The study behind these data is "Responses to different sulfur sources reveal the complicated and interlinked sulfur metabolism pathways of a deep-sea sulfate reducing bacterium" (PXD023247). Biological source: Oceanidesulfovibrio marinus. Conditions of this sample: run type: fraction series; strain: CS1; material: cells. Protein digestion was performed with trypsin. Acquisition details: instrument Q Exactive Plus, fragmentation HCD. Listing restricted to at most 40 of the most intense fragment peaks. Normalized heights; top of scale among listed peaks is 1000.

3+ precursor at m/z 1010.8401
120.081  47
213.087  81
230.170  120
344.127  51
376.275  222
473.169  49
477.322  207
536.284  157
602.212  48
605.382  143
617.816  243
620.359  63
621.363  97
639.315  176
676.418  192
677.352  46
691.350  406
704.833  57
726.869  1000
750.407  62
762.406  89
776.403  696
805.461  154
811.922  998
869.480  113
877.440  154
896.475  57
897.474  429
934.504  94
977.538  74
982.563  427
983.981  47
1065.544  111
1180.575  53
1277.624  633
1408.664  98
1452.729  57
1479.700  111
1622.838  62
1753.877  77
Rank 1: [+229.1629]-REEALNEYFAVAMPDMEEAQTK[+229.1629] (99%)
PTMs: a TMT 6/10/11-plex tag on the N-terminus and a TMT 6/10/11-plex tag on K22
Formula: C126[13C]8H210N30[15N]2O43S2
Precursor error: +3.5 ppm
Cleavages seen: 15 of 21
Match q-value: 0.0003
Measured neutral mass: 3029.498 Da
Fragment ions:
m/z 120.081: imm. F
m/z 213.087: PD internal
m/z 230.170: intact tag
m/z 344.127: MPD internal
m/z 376.275: y1
m/z 473.169: PDME internal
m/z 477.322: y2
m/z 536.284: b7++
m/z 602.212: PDMEE internal
m/z 605.382: y3
m/z 617.816: b8++
m/z 639.315: y9++
m/z 676.418: y4
m/z 691.350: b9++
m/z 704.833: y10++
m/z 726.869: b10++
m/z 776.403: b11++
m/z 805.461: y5
m/z 811.922: b12++
m/z 877.440: b13++
m/z 934.504: y6
m/z 1065.544: y7
m/z 1180.575: y8
m/z 1277.624: y9
m/z 1408.664: y10
m/z 1452.729: b10
m/z 1479.700: y11
m/z 1622.838: b12
m/z 1753.877: b13